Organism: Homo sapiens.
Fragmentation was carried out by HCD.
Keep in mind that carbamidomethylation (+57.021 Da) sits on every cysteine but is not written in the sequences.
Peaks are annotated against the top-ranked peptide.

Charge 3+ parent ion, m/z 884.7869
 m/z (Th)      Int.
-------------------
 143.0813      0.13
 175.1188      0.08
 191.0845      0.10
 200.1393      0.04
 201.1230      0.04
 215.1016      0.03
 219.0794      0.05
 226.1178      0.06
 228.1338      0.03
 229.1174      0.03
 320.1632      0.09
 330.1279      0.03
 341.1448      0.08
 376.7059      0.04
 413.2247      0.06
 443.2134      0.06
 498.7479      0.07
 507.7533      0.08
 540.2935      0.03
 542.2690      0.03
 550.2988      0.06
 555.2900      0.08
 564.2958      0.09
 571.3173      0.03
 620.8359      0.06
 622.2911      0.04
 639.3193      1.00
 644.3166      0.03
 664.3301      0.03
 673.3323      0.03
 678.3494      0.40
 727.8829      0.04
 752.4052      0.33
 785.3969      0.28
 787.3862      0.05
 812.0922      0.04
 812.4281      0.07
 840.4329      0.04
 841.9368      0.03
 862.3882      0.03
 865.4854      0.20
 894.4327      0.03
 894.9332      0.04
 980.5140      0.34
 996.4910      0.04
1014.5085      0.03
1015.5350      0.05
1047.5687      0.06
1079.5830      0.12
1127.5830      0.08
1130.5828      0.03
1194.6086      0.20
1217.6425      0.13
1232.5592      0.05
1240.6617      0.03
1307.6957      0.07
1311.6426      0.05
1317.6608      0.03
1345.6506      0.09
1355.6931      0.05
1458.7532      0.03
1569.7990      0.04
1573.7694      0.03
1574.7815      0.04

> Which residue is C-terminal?
R, that is, arginine.

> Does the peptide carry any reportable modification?
None.

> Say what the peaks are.
175.1188 → y1+
191.0845 → a2+
201.1230 → int(SI)
215.1016 → int(DV)
219.0794 → b2+
226.1178 → int(PQ)
229.1174 → int(ID)
320.1632 → y5++
330.1279 → int(DVD)
341.1448 → int(PQD)
376.7059 → y6++
413.2247 → y3+
443.2134 → int(IDVD)
540.2935 → y9++
542.2690 → y4+
622.2911 → y5-NH3+
639.3193 → y5+
644.3166 → int(PQDFR)
664.3301 → b12-H2O++
673.3323 → b12++
752.4052 → y6+
787.3862 → b14++
812.0922 → y21+++
812.4281 → y21+++ isotope
862.3882 → b7+
865.4854 → y7+
894.4327 → b16++
894.9332 → b16++ isotope
980.5140 → y8+
1047.5687 → y18++
1079.5830 → y9+
1194.6086 → y10+
1217.6425 → y21++
1232.5592 → b11+
1307.6957 → y11+
1317.6608 → a12+
1345.6506 → b12+
1458.7532 → b13+
1573.7694 → b14+
1574.7815 → b14+ isotope

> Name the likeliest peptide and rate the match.
SMPQDFRPVSSIIDVDILPETHR (99%)